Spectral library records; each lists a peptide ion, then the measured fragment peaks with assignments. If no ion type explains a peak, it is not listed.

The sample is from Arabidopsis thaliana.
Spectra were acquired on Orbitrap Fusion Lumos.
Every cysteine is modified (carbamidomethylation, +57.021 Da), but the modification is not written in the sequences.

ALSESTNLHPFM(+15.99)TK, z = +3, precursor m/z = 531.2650
110.072   7 = imm. H
116.071   9 = y2-NH3++
120.081   7 = imm. F
129.102   11 = y1-H2O
130.086   5 = y1-NH3
147.113   9 = y1
157.134   100 = a2
171.077   6 = ST-H2O internal
173.128   4 = LS-CO internal
185.129   34 = b2
189.087   17 = ST internal
201.123   6 = LS internal
217.082   15 = SE internal
248.161   6 = y2
272.160   5 = b3
395.195   6 = y3
542.263   5 = y4
552.780   6 = y9++
553.276   7 = y9++ M+1
564.295   5 = y10-CH4SO++
575.319   19 = y5-CH4SO
596.295   30 = y10++
639.318   64 = y5
651.813   8 = y11-H2O++
660.818   8 = y11++
672.335   16 = y12-CH4SO++
695.326   9 = y12-H2O++
695.824   10 = y12-NH3++
704.333   59 = y12++
712.376   5 = y6-CH4SO
758.366   7 = y6-H2O
776.377   19 = y6
889.461   7 = y7
1003.503   6 = y8
1191.591   6 = y10
Assignment confidence: very strong